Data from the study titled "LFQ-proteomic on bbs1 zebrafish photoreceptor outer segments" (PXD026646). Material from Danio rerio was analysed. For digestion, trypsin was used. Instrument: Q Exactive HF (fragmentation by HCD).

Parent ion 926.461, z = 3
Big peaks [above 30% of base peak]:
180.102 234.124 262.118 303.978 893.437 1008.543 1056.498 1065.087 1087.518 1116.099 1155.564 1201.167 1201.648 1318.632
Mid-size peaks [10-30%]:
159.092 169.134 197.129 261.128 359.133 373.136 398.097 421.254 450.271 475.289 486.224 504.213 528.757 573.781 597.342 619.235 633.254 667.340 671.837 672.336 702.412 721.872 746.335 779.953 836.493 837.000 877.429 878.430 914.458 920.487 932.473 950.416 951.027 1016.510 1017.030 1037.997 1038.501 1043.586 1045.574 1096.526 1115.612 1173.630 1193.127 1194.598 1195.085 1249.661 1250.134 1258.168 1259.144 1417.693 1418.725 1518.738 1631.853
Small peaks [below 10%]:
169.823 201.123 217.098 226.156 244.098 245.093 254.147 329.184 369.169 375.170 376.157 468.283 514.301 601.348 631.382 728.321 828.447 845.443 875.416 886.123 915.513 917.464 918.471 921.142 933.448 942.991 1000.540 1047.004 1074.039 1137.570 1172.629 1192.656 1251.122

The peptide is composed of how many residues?
23 residues in total.

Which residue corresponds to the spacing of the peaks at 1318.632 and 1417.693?
Peak-to-peak difference 99.061; matches valine (V), residue mass 99.068.

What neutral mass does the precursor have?
2776.361 Da [(m/z − 1.00728) × 3].

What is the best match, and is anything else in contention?
IM[+15.9949]NEEIFGPVLTVYVYPENDYKK
Confidence: 99%

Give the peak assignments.
197.129: b2-CH4SO, 261.128: b2, 373.136: int. NEE, 375.170: b3, 504.213: b4, 528.757: y8(2+), 619.235: int. PENDY, 633.254: b5, 667.340: y5, 728.321: b6-H2O, 746.335: b6, 875.416: y7-H2O, 893.437: y7, 942.991: y16(2+), 950.416: b8, 1016.510: y17(2+), 1038.501: y8-H2O, 1056.498: y8, 1137.570: y19(2+), 1155.564: y9, 1193.127: y20-H2O(2+), 1250.134: y21-H2O(2+), 1259.144: y21(2+), 1318.632: y10, 1417.693: y11, 1518.738: y12, 1631.853: y13
Further peaks fit a co-eluting peptide: LGIHPSSFNGWILGEHGDSSVPVWSGANVAGVSLQK/4 at m/z 926.47, with 421.254: b4, 475.289: y4, 702.412: y7, 1043.586: y11